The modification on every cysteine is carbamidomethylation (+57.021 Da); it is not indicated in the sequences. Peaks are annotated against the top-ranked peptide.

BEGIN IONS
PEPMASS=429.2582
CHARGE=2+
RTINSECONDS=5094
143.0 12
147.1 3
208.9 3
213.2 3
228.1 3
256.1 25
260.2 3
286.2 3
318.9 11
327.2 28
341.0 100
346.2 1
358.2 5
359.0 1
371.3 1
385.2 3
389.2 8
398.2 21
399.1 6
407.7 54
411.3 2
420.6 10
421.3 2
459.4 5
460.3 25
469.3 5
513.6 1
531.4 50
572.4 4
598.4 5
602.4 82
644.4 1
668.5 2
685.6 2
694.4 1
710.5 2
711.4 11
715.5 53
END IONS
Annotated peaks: {"143.0": "b1", "147.1": "y1", "228.1": "a2", "256.1": "b2", "260.2": "y2", "327.2": "b3", "358.2": "y7^2+", "389.2": "y3", "398.2": "b4", "399.1": "b4 isotope", "420.6": "precursor-H2O^2+", "460.3": "y4", "469.3": "b5", "531.4": "y5", "598.4": "b6", "602.4": "y6", "711.4": "b7", "715.5": "y7"}
Top hit: (+43.01)-VIAAAEIK, good
Formula: C38H68N10O12 | Theoretical neutral mass: 856.5018 Da | Mass error: +0.0 ppm | Cleavages seen: 7 of 7 | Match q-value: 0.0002 | Protein match: D-ribose pyranase (rbsD, P36946) | Species: Bacillus subtilis

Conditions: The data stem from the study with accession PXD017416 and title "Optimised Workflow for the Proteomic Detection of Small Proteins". The sample was taken from Bacillus subtilis subsp. subtilis str. 168. Sample details: strain: 168 trp+; material: cells; extract: Lys-C digest; method: LTQ Orbitrap Elite, CID. Fragmentation | CID. Fragment m/z values are accurate only to about 0.5.